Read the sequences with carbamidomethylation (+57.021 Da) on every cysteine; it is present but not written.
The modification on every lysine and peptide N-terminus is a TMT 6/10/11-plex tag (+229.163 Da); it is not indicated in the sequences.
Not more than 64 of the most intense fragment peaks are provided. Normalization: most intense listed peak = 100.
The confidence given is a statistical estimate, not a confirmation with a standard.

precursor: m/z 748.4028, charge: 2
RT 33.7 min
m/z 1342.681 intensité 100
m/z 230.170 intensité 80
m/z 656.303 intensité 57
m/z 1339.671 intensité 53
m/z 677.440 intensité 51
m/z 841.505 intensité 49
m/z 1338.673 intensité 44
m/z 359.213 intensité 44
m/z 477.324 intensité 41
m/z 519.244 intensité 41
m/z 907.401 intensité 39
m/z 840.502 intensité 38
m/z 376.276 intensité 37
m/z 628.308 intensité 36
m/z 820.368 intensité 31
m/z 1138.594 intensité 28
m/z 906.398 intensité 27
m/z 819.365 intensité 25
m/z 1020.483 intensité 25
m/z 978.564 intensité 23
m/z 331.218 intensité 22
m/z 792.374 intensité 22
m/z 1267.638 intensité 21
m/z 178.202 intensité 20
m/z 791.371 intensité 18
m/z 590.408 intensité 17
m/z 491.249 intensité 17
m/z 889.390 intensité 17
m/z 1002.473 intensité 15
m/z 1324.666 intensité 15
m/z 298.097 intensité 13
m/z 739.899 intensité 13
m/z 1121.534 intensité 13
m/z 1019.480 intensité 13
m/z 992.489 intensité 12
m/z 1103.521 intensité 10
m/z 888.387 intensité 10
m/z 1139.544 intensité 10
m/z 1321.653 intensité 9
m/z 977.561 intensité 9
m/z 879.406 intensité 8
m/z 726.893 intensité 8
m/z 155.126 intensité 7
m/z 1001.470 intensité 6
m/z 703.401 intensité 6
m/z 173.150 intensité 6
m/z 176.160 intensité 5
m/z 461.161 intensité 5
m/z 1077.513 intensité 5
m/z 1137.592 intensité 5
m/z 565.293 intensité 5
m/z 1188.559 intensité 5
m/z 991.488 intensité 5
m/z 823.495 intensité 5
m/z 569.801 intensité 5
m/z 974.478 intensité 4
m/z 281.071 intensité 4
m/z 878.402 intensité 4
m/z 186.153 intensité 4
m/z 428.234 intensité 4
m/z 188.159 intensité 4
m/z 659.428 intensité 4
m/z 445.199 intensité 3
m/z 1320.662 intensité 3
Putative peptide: ECHYSITK [0.99]
Modifications: only the fixed ones
Chemical formula: C60[13C]8H108N14[15N]2O19S
Mass error: +0.3 ppm
Share of listed intensity explained: 48%
Protein match: Cysteine sulfinic acid decarboxylase (Csad, Q9DBE0)
Protein's organism: Mus musculus
Fragment annotation: y1 = 376.276 | y2 = 477.324 | y3 = 590.408 | y4 = 677.440 | y5 = 840.502 | y6 = 977.561 | y7 = 1137.592 | b1 = 359.213 | b2 = 519.244 | b3 = 656.303 | b4 = 819.365 | b5 = 906.398 | b6 = 1019.480 | y4-H2O = 659.428 | b5-H2O = 888.387 | b6-H2O = 1001.470 | a1 = 331.218 | a2 = 491.249 | a3 = 628.308 | a4 = 791.371 | a5 = 878.402 | a6 = 991.488 | internal CHY = 461.161 | cleaved tag = 230.170

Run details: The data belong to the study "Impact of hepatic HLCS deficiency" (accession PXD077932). The sample was taken from Mus musculus. Recorded for this sample: run type: fraction series; material: liver; genotype: Hlcs floxed; time: 24 h fasted; tmt mix: eGFP-injected control and iCre-injected Hlcs liver knockout; fraction: 13. The digestion used trypsin. For these measurements the instrument was Orbitrap Fusion Lumos and fragmentation was done by HCD.